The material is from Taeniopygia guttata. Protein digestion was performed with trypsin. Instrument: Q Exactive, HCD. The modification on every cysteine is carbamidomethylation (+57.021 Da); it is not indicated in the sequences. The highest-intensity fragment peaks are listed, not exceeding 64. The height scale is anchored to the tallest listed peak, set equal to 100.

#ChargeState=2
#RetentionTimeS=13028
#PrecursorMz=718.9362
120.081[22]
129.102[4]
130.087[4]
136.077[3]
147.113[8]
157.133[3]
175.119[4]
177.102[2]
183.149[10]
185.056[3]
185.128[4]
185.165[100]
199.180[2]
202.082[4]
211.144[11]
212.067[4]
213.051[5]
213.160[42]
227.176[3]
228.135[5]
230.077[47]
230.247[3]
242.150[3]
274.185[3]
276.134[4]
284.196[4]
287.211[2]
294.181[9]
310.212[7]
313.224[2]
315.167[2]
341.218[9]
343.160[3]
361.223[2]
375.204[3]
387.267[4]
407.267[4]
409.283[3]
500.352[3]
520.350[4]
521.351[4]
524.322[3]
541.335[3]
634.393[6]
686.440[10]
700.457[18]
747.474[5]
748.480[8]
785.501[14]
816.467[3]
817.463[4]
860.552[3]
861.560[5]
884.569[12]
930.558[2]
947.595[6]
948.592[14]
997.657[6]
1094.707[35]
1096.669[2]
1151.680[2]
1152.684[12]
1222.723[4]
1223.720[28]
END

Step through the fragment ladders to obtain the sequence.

Precursor m/z 718.9362, charge 2+, neutral mass 1435.858 Da.

y series, reading in from the C-terminus, initial value water plus a proton (19.018):
y1 175.119: +156.101 = R
y2 274.185: +99.066 = V
y3 387.267: +113.082 = L/I
y4 500.352: +113.085 = L/I
y5 686.440: +186.088 = W
y6 785.501: +99.061 = V
y7 884.569: +99.068 = V
y8 997.657: +113.088 = L/I
y9 1094.707: +97.050 = P
The last y ion falls 342.16 short of MH+, which corresponds to a gap, not read here

b series, read from the N-terminus, starting from a proton (1.007):
b2 230.077: +229.070 = a gap, perhaps D + N
b3 343.160: +113.083 = L/I

Reading, N- to C-terminus: [229.070 Da]LPLVVWLLVR (unresolved stretches are given as masses). I and L are not distinguished.

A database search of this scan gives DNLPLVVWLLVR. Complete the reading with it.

- DN: calculated 229.070, observed 229.070
The peptide's calculated mass is 1435.855 Da.

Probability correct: 0.99
Ion assignments:
175.119 → y1
274.185 → y2
387.267 → y3
500.352 → y4
686.440 → y5
785.501 → y6
884.569 → y7
997.657 → y8
1094.707 → y9
230.077 → b2
343.160 → b3
212.067 → b2-H2O
213.051 → b2-NH3
202.082 → a2
315.167 → a3
310.212 → int(PLV)
409.283 → int(PLVV)